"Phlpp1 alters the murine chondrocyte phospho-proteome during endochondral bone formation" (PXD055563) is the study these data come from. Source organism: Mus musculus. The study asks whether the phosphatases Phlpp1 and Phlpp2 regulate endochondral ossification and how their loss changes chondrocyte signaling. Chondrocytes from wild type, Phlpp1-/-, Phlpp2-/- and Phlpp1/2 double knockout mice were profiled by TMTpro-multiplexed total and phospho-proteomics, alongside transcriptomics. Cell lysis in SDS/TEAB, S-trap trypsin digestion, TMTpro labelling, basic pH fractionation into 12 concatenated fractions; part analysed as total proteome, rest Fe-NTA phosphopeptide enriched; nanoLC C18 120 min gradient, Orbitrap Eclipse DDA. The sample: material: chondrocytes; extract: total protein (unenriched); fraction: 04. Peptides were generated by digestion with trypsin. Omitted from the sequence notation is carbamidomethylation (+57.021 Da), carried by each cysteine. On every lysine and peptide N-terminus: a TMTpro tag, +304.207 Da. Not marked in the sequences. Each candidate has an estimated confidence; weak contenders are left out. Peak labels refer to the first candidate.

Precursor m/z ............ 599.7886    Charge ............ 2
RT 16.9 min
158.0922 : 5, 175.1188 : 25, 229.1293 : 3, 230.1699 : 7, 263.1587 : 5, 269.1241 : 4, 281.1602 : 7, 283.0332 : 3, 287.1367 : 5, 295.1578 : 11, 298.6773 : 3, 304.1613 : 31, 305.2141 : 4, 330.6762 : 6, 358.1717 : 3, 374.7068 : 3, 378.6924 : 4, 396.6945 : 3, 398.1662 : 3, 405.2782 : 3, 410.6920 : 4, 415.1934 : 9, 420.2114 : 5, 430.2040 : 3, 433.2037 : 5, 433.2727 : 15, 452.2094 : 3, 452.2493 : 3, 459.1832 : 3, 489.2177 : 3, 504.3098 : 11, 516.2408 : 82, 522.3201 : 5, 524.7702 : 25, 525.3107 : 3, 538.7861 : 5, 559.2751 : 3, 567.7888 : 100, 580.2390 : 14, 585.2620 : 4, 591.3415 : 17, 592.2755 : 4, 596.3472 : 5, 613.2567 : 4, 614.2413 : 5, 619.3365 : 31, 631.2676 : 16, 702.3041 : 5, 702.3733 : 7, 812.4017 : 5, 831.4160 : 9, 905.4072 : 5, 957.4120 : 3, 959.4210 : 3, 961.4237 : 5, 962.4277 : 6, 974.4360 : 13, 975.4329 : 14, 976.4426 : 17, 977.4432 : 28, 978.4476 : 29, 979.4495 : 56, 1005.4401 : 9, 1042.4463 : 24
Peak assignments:
158.0922: y1-NH3+
175.1188: y1+
287.1367: y2-NH3+
304.1613: y2+
305.2141: tag ion
405.2782: a1+
415.1934: y3-H2O+
433.2037: y3+
433.2727: b1+
504.3098: b2+
516.2408: y4-CH4SO+
567.7888: p-CH4SO++
580.2390: y4+
591.3415: a3+
619.3365: b3+
631.2676: y5-CH4SO+
702.3041: y6-CH4SO+
702.3733: b4-CH4SO+
831.4160: b5-CH4SO+
Potential peptides: {"QAN(deam)M(ox)EER": 0.99}
Modified residues: deamidation on N3 and oxidation on M4
Calculated mass: 1197.5620 Da
Explained intensity: 52%
Bond coverage: 6 of 6
From protein: Gelsolin (Gsn, P13020)
Residues: 347-353
Protein's organism: Mus musculus
Measured neutral mass: 1197.563 Da
Residues the ladder does not order: none